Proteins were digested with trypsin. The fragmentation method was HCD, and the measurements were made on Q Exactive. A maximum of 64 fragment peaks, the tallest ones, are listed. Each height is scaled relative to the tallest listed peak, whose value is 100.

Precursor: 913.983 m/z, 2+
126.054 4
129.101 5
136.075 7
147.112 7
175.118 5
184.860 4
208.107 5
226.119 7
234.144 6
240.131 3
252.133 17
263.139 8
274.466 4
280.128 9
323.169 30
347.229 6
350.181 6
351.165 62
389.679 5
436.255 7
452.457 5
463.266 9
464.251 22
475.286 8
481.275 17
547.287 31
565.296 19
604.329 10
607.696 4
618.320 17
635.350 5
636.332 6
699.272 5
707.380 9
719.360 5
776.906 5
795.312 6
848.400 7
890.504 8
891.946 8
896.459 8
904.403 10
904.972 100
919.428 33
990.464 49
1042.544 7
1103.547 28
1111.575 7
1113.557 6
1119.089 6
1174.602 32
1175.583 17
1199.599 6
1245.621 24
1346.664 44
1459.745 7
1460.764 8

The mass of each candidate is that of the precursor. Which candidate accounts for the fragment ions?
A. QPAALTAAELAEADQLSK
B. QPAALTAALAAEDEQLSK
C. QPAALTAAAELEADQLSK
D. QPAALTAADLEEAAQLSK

QPAALTAALAAEDEQLSK, choice B. b and y ions with a match: 11 for A, 16 for B, 11 for C and 11 for D.

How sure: 99%
Ions assigned:
ion	m/z
y1	147.112
y2	234.144
y3	347.229
y4	475.286
y5	604.329
y6	719.360
y7	848.400
y8	919.428
y9	990.464
y10	1103.547
y11	1174.602
y12	1245.621
y13	1346.664
y14	1459.745
b2	226.119
b5	481.275
y1-H2O	129.101
b2-H2O	208.107
b3-NH3	280.128
b4-H2O	350.181
b4-NH3	351.165
b5-H2O	463.266
b5-NH3	464.251
b6-NH3	565.296
b7-H2O	635.350
b7-NH3	636.332
b8-NH3	707.380
b10-H2O	890.504
precursor-H2O²⁺	904.972